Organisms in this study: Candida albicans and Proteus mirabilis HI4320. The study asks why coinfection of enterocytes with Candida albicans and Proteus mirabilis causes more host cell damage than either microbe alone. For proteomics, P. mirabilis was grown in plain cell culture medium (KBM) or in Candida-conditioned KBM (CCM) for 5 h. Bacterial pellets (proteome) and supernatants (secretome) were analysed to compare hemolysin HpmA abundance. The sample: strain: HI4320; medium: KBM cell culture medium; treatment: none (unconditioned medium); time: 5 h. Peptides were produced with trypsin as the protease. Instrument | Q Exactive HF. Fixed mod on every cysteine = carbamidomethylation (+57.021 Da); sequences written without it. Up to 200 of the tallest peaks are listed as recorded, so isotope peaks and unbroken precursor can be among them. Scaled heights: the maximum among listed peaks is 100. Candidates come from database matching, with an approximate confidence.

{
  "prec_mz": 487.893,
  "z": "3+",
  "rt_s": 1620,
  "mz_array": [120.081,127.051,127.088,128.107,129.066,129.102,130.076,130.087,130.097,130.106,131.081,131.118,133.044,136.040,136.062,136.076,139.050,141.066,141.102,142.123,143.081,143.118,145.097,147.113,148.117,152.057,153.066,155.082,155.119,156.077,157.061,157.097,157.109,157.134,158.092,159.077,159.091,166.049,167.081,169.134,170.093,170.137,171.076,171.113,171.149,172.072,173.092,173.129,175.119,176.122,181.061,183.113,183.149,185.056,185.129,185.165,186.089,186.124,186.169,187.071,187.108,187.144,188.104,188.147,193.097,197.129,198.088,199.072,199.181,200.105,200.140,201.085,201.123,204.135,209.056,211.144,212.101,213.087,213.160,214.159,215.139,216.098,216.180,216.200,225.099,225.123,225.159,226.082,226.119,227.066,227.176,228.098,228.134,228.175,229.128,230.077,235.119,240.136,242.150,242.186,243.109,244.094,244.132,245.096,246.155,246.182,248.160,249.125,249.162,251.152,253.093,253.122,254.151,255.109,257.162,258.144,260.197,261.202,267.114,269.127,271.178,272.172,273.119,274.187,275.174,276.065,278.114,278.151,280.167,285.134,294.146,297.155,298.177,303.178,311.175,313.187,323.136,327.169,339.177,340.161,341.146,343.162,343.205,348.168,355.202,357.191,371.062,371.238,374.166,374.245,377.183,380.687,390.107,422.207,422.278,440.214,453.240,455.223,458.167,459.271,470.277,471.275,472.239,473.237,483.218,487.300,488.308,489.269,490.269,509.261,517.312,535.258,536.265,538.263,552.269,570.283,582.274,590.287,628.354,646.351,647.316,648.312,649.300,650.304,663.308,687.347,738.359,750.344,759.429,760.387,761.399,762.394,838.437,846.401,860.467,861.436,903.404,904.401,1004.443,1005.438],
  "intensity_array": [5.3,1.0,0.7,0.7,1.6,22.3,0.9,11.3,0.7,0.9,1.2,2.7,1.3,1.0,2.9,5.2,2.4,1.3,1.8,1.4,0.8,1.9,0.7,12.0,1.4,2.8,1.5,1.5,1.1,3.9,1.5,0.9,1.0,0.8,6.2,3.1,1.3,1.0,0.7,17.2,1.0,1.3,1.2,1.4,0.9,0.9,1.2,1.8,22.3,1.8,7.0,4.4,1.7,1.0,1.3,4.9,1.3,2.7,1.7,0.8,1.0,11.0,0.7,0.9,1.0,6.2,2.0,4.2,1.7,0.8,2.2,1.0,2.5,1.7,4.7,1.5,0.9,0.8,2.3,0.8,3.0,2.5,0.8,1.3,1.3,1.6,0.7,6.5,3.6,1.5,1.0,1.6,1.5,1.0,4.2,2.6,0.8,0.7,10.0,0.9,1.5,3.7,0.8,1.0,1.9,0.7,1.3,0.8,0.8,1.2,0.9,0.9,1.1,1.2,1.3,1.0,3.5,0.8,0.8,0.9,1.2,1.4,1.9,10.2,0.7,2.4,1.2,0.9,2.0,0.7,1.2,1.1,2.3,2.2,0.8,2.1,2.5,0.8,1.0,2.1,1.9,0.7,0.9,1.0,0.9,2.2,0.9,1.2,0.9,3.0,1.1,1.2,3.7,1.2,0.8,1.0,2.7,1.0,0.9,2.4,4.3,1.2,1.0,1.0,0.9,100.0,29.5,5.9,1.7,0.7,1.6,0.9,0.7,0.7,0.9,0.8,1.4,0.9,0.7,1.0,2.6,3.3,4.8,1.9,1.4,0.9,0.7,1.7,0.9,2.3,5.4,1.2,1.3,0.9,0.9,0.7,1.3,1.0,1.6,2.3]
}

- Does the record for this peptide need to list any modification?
  No.

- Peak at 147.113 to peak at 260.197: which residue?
  Observed difference: 113.084. Matching residue: leucine or isoleucine (L/I). Residue mass: 113.084.

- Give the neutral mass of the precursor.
  Mass (neutral) 1460.657 Da, computed as (m/z − 1.00728) × 3.

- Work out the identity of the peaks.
  y1 +K 147.113
y2 +I 260.197
y3 +N 374.245
y5 +CD 649.300
y6 +T 750.344
b2 +EN 244.094
b3 +P 341.146
b4 +V 440.214
y1-H2O 129.102
y1-NH3 130.087
y2-H2O 242.186
y4-NH3 472.239
y8-H2O 903.404
y9-H2O 1004.443
y9-NH3 1005.438
y10-H2O(2+) 552.269
b2-H2O 226.082
b2-NH3 227.066
b3-H2O 323.136
b4-H2O 422.207
a2 216.098
Imm-C(cam) 133.044
y1+i 148.117
b2+i 245.096
y2+i 261.202
y5+i 650.304
y8-H2O+i 904.401

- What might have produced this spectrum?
  ENPVTGNTCDNIK (0.99)

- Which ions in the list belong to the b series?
  b2, b3 and b4.

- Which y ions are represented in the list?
  y1, y2, y3, y5 and y6.